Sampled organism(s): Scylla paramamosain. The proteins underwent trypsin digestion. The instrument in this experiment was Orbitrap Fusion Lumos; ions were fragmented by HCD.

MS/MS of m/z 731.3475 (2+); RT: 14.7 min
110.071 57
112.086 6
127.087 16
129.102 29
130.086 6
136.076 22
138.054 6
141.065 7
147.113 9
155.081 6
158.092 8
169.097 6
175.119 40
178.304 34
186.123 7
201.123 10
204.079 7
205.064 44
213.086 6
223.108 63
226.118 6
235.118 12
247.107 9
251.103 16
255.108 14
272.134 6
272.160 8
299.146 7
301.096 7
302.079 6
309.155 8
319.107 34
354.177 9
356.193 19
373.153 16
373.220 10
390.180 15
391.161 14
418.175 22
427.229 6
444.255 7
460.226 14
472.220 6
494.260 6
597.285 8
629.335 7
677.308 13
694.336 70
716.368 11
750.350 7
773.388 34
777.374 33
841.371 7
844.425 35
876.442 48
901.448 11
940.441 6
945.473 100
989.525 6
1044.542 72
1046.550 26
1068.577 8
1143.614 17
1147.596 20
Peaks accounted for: y1 175.119, y4 460.226, y5 597.285, y6 694.336, y7 841.371, y8 940.441, b2 251.103, y1-NH3 158.092, y2-NH3 272.134, y6-NH3 677.308, y7-CH4SO 777.374, y8-CH4SO 876.442, y9-CH4SO 989.525, y10-CH4SO 1046.550, y11-CH4SO 1147.596, b4-H2O 391.161, b7-H2O 750.350, a2 223.108, internal-TGI 272.160, Imm-H 110.071, Imm-R-NH3 112.086, Imm-Y 136.076
Proposed peptide: SYTGIVM[Oxidation]PHGNNR, 99%
Formula: C61H96N20O20S; Mass error: -1.8 ppm; Bonds covered: 7 of 12; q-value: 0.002; Protein match: Cuticle protein (O3P69_006753, A0AAW0U131); Organism: Scylla paramamosain; Measured neutral mass: 1460.680 Da